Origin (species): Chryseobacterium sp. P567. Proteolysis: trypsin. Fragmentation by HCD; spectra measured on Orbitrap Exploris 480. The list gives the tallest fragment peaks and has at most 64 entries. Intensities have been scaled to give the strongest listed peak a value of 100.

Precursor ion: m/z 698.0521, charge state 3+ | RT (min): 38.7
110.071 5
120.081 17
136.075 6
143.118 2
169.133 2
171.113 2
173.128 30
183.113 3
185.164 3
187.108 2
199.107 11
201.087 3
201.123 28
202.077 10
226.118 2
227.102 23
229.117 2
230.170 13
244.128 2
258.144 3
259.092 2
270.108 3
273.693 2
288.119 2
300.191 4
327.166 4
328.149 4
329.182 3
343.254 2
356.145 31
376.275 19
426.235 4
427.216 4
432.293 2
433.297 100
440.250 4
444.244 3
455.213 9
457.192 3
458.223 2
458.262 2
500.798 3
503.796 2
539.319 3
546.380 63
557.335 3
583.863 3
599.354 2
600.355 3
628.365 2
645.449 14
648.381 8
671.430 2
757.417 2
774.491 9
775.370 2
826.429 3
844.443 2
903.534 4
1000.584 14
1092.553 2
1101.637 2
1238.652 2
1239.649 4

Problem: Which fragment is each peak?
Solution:
* 120.081 = imm. F
* 143.118 = int(GI-CO)
* 171.113 = int(GI)
* 173.128 = a2
* 183.113 = b2-H2O
* 187.108 = int(VS)
* 199.107 = int(TP)
* 201.087 = int(AE)
* 201.123 = b2
* 226.118 = int(VSG-H2O)
* 227.102 = int(PE)
* 229.117 = int(EV)
* 230.170 = intact tag
* 244.128 = int(VSG)
* 258.144 = int(SGI)
* 259.092 = int(EE)
* 270.108 = int(AES-H2O)
* 273.693 = y3++
* 288.119 = int(AES)
* 300.191 = b3
* 328.149 = int(TPE)
* 329.182 = int(SGIA)
* 356.145 = int(PEE)
* 376.275 = y1
* 426.235 = b5-H2O
* 433.297 = y2
* 444.244 = b5
* 455.213 = int(PEEV)
* 457.192 = int(TPEE)
* 500.798 = y7++
* 539.319 = b6-H2O
* 546.380 = y3
* 628.365 = b7
* 645.449 = y4
* 774.491 = y5
* 826.429 = b9-H2O
* 844.443 = b9
* 903.534 = y6
* 1000.584 = y7
* 1092.553 = b11
* 1101.637 = y8

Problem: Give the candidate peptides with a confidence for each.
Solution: TVVSGIAESFTPEEVIGK[TMT6plex]
Confidence: 99%

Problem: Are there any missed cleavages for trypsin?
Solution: No site was missed.

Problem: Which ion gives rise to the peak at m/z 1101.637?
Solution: m/z 1101.637 corresponds to y8, i.e. the last 8 residues (TPEEVIGK), charge 1+.

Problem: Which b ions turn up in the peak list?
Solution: b2, b3, b5, b7, b9 and b11.